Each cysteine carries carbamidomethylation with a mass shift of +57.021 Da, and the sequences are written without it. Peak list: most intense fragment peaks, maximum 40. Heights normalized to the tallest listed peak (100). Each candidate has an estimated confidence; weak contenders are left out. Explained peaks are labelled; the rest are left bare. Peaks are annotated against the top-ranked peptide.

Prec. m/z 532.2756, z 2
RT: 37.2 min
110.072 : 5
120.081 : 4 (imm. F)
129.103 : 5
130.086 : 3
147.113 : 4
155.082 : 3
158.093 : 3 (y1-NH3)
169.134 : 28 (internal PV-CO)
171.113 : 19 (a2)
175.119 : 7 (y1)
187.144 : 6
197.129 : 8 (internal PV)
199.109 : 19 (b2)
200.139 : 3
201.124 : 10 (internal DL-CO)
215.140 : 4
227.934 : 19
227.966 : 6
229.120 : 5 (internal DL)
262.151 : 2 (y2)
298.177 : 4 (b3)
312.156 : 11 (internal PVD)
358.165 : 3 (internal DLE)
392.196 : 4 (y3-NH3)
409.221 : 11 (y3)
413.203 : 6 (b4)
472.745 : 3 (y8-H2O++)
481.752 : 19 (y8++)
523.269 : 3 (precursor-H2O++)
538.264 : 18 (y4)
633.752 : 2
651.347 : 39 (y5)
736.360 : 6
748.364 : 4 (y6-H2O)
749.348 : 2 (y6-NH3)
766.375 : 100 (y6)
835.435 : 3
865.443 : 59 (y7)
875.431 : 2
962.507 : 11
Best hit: TPVDLEFSR
Probability: 99%
Modifications: none; Formula: C47H74N12O16; Monoisotopic mass: 1062.5346 Da; Error: +1.9 ppm; Cleavages seen: 8 of 8; Measured neutral mass: 1062.537 Da; Residues the ladder does not order: none

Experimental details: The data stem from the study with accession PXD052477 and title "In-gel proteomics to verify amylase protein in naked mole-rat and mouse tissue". The study's record names Mus musculus and Heterocephalus glaber. The study asks how naked mole-rat hearts handle glycogen under anoxia and whether amylase protein is present in naked mole-rat and mouse organs. Heart, liver and brain homogenates from both species were separated by SDS-PAGE, and bands in the expected amylase size ranges were excised and analysed by proteomics to verify amylase. Experimental condition: extract: in-gel tryptic digest. Proteins were digested with trypsin. These are HCD spectra acquired on Orbitrap Exploris 480.